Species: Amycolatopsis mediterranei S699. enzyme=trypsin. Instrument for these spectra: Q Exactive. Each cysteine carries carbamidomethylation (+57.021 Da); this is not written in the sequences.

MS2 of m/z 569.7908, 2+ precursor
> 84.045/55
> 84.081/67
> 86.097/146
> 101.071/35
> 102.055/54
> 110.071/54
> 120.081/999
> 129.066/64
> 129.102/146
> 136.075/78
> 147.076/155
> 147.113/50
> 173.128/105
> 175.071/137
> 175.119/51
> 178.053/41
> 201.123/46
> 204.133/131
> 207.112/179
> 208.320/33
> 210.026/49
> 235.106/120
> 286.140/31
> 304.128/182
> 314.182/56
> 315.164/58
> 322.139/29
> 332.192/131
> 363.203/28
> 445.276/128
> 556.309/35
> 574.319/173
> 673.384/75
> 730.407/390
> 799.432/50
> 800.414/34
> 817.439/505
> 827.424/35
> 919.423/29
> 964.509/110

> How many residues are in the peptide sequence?
It has 11 residues.

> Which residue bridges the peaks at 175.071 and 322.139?
Here the gap is 147.068, a match for phenylalanine (F) with its residue mass of 147.068.

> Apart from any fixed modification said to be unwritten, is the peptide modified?
The answer is no.

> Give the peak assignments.
* 147.113 = y1 +K
* 204.133 = y2 +G
* 332.192 = y3 +Q
* 445.276 = y4 +L
* 574.319 = y5 +E
* 673.384 = y6 +V
* 730.407 = y7 +G
* 817.439 = y8 +S
* 964.509 = y9 +F
* 175.071 = b2 +SS
* 322.139 = b3 +F
* 129.102 = y1-18
* 314.182 = y3-18
* 315.164 = y3-17
* 556.309 = y5-18
* 799.432 = y8-18
* 800.414 = y8-17
* 304.128 = b3-18
* 147.076 = a2
* 207.112 = int(SF-28)
* 235.106 = int(SF)
* 286.140 = int(GVE)
* 84.045 = imm E-18
* 84.081 = imm K-17
* 86.097 = imm L/I
* 101.071 = imm Q
* 102.055 = imm E
* 120.081 = imm F

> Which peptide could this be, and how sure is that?
SSFSGVELQGK
Confidence: 0.99
Not ruled out: -

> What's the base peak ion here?
It is imm F at m/z 120.081: the immonium ion of phenylalanine.